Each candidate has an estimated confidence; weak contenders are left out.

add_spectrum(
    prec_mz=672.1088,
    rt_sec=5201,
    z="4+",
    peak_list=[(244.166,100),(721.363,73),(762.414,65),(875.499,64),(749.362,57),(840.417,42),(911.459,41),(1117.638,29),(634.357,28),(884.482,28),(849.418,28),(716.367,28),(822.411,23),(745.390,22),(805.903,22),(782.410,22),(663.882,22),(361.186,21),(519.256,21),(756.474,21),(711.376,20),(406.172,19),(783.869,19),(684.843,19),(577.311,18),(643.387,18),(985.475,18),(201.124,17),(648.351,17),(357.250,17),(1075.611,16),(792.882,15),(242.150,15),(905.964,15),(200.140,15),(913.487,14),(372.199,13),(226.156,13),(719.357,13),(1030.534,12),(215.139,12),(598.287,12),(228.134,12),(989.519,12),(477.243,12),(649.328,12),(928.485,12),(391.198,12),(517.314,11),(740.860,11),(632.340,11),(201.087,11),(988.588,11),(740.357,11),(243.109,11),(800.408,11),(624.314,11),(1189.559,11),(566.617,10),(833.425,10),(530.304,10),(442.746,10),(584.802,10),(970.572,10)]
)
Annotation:
mz,ion
244.166,y2
762.414,y6
875.499,y7
749.362,b14++
840.417,b16-H2O++
911.459,b9
634.357,y5
849.418,b16++
745.390,y6-NH3
805.903,b15++
782.410,b8
519.256,internal LQNY
711.376,b7
406.172,internal QNY
684.843,b13++
201.124,internal IS
357.250,y3
1075.611,y9
242.150,internal LQ
905.964,b17++
372.199,b4
226.156,y2-H2O
649.328,b12++
391.198,internal NYL
740.860,b14-H2O++ 13C
201.087,internal AE
988.588,y8
740.357,b14-H2O++
243.109,internal QN
566.617,b16+++
584.802,b11++
Assignment: TGGRPELAEKEEAEISILQNYLPK (confident)
Chemical formula: C118H193N31O40 | Calculated mass: 2684.4021 Da | Precursor mass error: +1.5 ppm | Matched intensity: 58% | Bond coverage: 15 of 23 | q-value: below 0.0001 | Protein: GatB/Yqey domain protein (MXAN_5202, Q1D1W8) | Position in protein: 94-117 | Organism: Myxococcus xanthus | Precursor neutral mass: 2684.406 Da
Probable co-eluting peptide: ITDSLAAGVGFYTPFGASSR/3 at m/z 673.01, with b2 215.139, y5 477.243, y6 624.314, y7 721.363, y8 822.411, y9 985.475, y11 1189.559

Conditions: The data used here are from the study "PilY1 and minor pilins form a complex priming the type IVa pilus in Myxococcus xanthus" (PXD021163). Material from Myxococcus xanthus DK 1622 was analysed. Experimental condition: strain: DK1622 derivative. The proteins were cleaved with trypsin. Mass spectrometer: Q Exactive.